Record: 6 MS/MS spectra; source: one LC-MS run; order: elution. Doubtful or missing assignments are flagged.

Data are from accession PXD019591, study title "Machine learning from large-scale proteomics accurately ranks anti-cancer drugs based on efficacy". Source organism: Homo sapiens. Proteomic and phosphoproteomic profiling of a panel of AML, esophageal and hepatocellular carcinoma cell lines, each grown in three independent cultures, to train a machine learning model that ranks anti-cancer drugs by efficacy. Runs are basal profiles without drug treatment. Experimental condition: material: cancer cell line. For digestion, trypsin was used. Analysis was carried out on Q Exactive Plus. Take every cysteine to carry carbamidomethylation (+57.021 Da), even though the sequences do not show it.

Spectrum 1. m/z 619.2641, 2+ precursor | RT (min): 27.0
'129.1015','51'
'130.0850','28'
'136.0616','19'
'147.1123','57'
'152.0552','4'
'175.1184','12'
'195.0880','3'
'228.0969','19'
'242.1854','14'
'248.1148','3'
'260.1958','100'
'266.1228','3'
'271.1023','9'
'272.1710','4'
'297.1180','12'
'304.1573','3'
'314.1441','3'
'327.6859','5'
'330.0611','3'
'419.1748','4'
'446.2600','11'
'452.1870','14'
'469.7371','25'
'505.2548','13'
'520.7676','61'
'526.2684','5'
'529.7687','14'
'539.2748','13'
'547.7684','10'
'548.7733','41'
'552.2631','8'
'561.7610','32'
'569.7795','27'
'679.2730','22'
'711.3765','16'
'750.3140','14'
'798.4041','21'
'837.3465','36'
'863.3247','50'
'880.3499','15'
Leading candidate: unidentified

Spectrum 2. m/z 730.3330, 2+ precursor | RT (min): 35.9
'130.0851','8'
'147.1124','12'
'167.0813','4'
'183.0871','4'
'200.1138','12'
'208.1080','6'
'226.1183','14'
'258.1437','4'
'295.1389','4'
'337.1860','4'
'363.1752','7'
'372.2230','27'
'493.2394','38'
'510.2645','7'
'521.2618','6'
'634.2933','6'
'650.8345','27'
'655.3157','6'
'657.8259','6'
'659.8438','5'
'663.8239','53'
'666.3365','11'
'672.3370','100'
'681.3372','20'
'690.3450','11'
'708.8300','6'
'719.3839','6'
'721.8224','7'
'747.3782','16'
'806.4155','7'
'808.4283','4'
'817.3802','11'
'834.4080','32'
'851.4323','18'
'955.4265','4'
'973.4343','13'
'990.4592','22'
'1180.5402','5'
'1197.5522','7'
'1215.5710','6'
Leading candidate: not identified

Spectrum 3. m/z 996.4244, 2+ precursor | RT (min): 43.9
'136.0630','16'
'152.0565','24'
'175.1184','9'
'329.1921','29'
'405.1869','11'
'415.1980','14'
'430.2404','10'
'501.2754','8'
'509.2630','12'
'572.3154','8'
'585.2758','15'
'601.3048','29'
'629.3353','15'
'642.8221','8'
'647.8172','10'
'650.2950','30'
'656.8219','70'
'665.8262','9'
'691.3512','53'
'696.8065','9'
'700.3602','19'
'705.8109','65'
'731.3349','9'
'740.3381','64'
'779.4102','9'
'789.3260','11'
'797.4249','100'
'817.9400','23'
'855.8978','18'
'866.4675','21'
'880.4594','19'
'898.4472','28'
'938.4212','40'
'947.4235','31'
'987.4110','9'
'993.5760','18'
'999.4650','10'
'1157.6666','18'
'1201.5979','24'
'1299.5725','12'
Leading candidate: IWDPT[Phospho]PSHT[Phospho]PAGAATPGR, probability 0.99
Calculated mass: 1990.8340 Da | Mass error: +0.1 ppm | Share of listed intensity explained: 44% | Protein match: Splicing factor 3B subunit 1 (SF3B1, O75533)
Labelled peaks:
| m/z | ion |
|---|---|
| 175.1184 | y1 |
| 329.1921 | y3 |
| 415.1980 | b3 |
| 430.2404 | y4 |
| 501.2754 | y5 |
| 509.2630 | y11-H3PO4^2 |
| 572.3154 | y6 |
| 601.3048 | y13-H3PO4^2 |
| 629.3353 | y7 |
| 650.2950 | y13^2 |
| 740.3381 | y15-H3PO4^2 |
| 779.4102 | y9-H2O |
| 789.3260 | y15^2 |
| 797.4249 | y9 |
| 880.4594 | y10-H3PO4 |
| 987.4110 | precursor-H2O^2 |
| 1201.5979 | y13-H3PO4 |
| 1299.5725 | y13 |

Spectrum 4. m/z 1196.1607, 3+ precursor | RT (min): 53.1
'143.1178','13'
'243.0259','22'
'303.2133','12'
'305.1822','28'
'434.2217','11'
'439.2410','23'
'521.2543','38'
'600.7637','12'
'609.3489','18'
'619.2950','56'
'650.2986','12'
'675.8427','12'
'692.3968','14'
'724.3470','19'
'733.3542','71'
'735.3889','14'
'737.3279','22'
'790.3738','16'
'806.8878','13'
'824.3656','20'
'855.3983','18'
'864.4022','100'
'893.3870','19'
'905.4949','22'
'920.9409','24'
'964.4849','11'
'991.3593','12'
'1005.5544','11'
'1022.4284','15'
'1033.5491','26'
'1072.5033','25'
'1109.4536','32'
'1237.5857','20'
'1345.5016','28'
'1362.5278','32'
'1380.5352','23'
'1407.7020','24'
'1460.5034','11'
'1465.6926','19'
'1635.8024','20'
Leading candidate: VAPGQRPAQGATGTDLDFDLS[Phospho]SDSES[Phospho]SSESEGTK, probability 0.45; or VAPGQRPAQGATGTDLDFDLSS[Phospho]DSES[Phospho]SSESEGTK, probability 0.25; or VAPGQRPAQGATGTDLDFDLS[Phospho]SDSESS[Phospho]SESEGTK, probability 0.05
Same sequence; the site is what is uncertain.
Labelled peaks, assuming the first:
| m/z | ion |
|---|---|
| 143.1178 | a2 |
| 305.1822 | y3 |
| 434.2217 | y4 |
| 439.2410 | internal PGQR |
| 521.2543 | y5 |
| 609.3489 | b6 |
| 650.2986 | y6 |
| 737.3279 | y7 |
| 824.3656 | y8 |
| 893.3870 | y9-H3PO4 |
| 905.4949 | b9 |
| 991.3593 | y9 |
| 1005.5544 | a11 |
| 1022.4284 | y10-H3PO4 |
| 1033.5491 | b11 |
| 1109.4536 | y11-H3PO4 |
| 1407.7020 | b15 |
| 1635.8024 | b17 |

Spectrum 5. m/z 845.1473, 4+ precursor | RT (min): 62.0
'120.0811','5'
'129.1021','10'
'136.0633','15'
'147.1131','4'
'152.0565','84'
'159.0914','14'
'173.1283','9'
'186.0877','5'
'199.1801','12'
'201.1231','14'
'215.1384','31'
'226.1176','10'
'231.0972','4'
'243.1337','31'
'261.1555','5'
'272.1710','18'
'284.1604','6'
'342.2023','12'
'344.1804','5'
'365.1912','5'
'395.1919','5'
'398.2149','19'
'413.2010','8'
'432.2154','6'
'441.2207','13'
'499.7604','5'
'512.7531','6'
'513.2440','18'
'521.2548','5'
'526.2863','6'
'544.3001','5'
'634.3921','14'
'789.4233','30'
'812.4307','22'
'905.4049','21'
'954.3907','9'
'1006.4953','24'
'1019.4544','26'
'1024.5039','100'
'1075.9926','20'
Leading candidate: IETSIGQSTVIIDLTEDS[Phospho]NEQPDSLVDHNK, probability 0.50; or IETSIGQSTVIIDLT[Phospho]EDSNEQPDSLVDHNK, probability 0.40
Same sequence; the site is what is uncertain.
Protein match: Chromatin assembly factor 1 subunit A (CHAF1A, Q13111)
Labelled peaks, assuming the first:
| m/z | ion |
|---|---|
| 129.1021 | y1-H2O |
| 147.1131 | y1 |
| 173.1283 | internal SI-CO |
| 186.0877 | internal GQ |
| 201.1231 | internal SI |
| 215.1384 | a2 |
| 226.1176 | internal QP |
| 231.0972 | internal ET |
| 243.1337 | b2 |
| 261.1555 | y2 |
| 342.2023 | internal IID |
| 344.1804 | b3 |
| 398.2149 | y3 |
| 413.2010 | b4-H2O |
| 512.7531 | y9^2 |
| 513.2440 | y4 |
| 526.2863 | b5-H2O |
| 544.3001 | b5 |
| 812.4307 | y7 |
| 905.4049 | y16-H3PO4^2 |
| 954.3907 | y16^2 |
| 1006.4953 | y9-H2O |
| 1019.4544 | y18-H3PO4^2 |
| 1024.5039 | y9 |
| 1075.9926 | y19-H3PO4^2 |

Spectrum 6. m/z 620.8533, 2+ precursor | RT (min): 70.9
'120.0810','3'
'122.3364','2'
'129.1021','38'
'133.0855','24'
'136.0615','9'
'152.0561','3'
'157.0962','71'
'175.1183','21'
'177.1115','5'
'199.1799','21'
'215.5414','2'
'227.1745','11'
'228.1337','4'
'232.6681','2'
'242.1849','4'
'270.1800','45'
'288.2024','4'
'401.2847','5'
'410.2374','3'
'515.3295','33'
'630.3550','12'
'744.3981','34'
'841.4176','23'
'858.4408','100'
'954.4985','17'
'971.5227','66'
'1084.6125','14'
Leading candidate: none found